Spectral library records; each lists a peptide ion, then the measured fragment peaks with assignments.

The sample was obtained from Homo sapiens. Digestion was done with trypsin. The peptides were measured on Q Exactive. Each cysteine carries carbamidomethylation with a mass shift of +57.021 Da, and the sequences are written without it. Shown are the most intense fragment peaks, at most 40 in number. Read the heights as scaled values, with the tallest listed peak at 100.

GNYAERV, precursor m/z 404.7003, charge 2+
mz 70.0658; I 61
mz 72.0814; I 39; ion imm. V
mz 84.0812; I 27
mz 86.0969; I 100
mz 127.0501; I 26
mz 129.1022; I 29
mz 136.0757; I 88; ion imm. Y
mz 155.0452; I 21; ion b2-NH3
mz 172.0717; I 31; ion b2
mz 175.1189; I 18
mz 199.5134; I 16
mz 272.1711; I 43
mz 274.1871; I 17; ion y2
mz 290.1134; I 29
mz 304.1615; I 13
mz 375.1978; I 13
mz 413.4246; I 12
mz 424.1833; I 16
mz 474.2665; I 78; ion y4
mz 637.3293; I 28; ion y5
Match confidence: 0.95

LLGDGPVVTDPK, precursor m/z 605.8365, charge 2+
mz 84.0813; I 8; ion imm. K-NH3
mz 86.0969; I 100; ion imm. L/I
mz 129.1023; I 8; ion y1-H2O
mz 136.0755; I 8
mz 147.1126; I 7; ion y1
mz 169.1331; I 2
mz 187.1440; I 5
mz 199.1803; I 31; ion a2
mz 199.2615; I 5
mz 226.1548; I 4; ion y2-H2O
mz 227.1747; I 8; ion b2
mz 244.1651; I 28; ion y2
mz 410.1858; I 3
mz 410.2166; I 4
mz 460.2396; I 4; ion y4
mz 512.2711; I 4; ion int. PVVTD
mz 559.3083; I 4; ion y5
mz 741.3407; I 6
mz 812.4486; I 7; ion y8
mz 984.4998; I 11; ion y10
Match confidence: 0.99

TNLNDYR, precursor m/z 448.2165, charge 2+
mz 70.0657; I 32
mz 72.0813; I 18
mz 73.0473; I 13
mz 74.0606; I 53; ion a1
mz 84.0450; I 21
mz 84.0811; I 21
mz 86.0969; I 100; ion imm. L/I
mz 87.0558; I 19; ion imm. N
mz 91.0578; I 21
mz 110.0714; I 18
mz 120.0809; I 19
mz 129.0659; I 7
mz 129.1023; I 26
mz 136.0756; I 16; ion imm. Y
mz 147.1126; I 10
mz 149.0231; I 22
mz 167.0553; I 7
mz 169.0520; I 6
mz 175.1189; I 13; ion y1
mz 200.1745; I 12
mz 216.0975; I 17; ion b2
mz 294.1791; I 7
mz 338.1819; I 31; ion y2
mz 360.0284; I 13
mz 361.0260; I 27
mz 362.0255; I 41
mz 567.2503; I 10; ion y4
mz 680.3338; I 11; ion y5
Match confidence: 0.95